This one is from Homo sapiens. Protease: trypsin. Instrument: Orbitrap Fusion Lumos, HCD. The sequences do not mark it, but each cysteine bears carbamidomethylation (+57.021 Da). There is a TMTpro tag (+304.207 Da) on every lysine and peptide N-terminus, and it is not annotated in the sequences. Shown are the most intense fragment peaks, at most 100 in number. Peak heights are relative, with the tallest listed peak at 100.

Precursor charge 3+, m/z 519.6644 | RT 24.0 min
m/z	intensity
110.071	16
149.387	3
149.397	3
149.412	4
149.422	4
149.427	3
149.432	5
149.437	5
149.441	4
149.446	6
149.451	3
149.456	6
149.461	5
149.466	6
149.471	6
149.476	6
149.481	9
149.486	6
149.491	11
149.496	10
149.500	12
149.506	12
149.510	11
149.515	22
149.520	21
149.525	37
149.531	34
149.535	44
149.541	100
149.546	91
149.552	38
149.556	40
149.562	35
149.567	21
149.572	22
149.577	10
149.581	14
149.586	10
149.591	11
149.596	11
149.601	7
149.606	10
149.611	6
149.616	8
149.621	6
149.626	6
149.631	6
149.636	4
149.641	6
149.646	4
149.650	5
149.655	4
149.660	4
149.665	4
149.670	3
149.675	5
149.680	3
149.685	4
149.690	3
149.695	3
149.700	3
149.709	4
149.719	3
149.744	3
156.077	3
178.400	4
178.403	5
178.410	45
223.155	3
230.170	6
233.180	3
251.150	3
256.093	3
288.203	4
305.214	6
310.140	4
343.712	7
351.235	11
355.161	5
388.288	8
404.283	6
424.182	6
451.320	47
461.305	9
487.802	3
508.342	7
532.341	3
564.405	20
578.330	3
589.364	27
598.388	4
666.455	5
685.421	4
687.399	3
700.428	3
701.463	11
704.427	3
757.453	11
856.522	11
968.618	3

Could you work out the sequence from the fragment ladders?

The 3+ precursor at m/z 519.6644 corresponds to a neutral mass of 1555.971 Da.

y ladder, read from the C-terminal end, beginning with water plus a proton (19.018):
y1 451.320: +432.302 = K(+304.21)
y2 564.405: +113.085 = L/I
y3 701.463: +137.058 = H
y? 968.618: +267.155 = a gap, left open
The last y ion falls 588.36 short of MH+, which corresponds to a gap that may be Q + R, after taking off the terminal +304.21 (this step gives no order)

The b series goes from the N-terminus, and its starting value is a proton (1.007):
b1 404.283: +403.276 = V with the terminal +304.21
b2 461.305: +57.022 = G
b3 589.364: +128.059 = Q
b5 757.453: +168.089 = a gap that may be A + P (this step gives no order)
b6 856.522: +99.069 = V
What remains between the final b ion and the whole peptide (MH+, less water)? 682.45 = a gap, left open

Together the steps give VGQ{168.089}VHLK, with each open stretch written as its mass. Each L may be isoleucine.

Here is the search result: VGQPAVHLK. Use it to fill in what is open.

PA weighs 168.090, for the gap of 168.089.
The whole peptide comes to 1555.970 Da, against 1555.971 measured.

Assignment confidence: very strong
Peaks accounted for:
110.07: Imm-H
305.21: cleaved tag
351.24: y3++
404.28: b1
451.32: y1
461.31: b2
564.41: y2
589.36: b3
701.46: y3
757.45: b5
856.52: b6
968.62: y6